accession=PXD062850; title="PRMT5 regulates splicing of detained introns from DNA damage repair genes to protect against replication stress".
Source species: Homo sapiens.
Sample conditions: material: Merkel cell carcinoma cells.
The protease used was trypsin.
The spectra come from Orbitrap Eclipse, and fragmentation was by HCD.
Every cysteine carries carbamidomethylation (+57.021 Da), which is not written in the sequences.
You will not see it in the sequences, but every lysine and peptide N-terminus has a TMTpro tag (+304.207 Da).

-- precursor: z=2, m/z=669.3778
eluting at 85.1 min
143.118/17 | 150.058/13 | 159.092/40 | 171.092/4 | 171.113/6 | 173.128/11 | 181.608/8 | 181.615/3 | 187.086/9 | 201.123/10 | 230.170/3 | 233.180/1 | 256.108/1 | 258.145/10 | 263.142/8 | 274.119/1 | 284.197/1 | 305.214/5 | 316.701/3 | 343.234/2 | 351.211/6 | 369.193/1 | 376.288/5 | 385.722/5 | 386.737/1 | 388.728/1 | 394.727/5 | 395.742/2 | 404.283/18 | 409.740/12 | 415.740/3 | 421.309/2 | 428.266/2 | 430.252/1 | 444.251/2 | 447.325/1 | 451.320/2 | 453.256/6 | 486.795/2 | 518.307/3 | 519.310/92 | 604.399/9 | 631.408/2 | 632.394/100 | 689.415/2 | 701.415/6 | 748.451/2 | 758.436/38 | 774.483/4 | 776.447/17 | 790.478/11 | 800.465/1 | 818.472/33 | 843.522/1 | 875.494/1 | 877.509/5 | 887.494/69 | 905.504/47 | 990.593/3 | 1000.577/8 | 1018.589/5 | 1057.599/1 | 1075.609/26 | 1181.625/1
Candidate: VDIWSLGIM (0.99)
Theoretical neutral mass: 1336.7385 Da
Explained intensity: 78%
Bonds covered: 8 of 8
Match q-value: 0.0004
Precursor neutral mass: 1336.741 Da
Fragment ions: 632.394 is b3+ | 519.310 is b2+ | 887.494 is b5-H2O+ | 905.504 is b5+ | 159.092 is imm(W) | 818.472 is b4+ | 1075.609 is b7+ | 404.283 is b1+ | 143.118 is internal-LG-CO | 150.058 is y1+ | 790.478 is a4+ | 173.128 is internal-SL-CO | 201.123 is internal-SL | 258.145 is internal-SLG | 604.399 is a3+ | 1000.577 is b6-H2O+ | 263.142 is y2+ | 171.113 is internal-LG | 877.509 is a5+ | 376.288 is a1+ | 305.214 is intact tag | 1018.589 is b6+ | 990.593 is a6+ | 284.197 is internal-LGI | 274.119 is internal-WS | 1057.599 is b7-H2O+ | 256.108 is internal-WS-H2O | 800.465 is b4-H2O+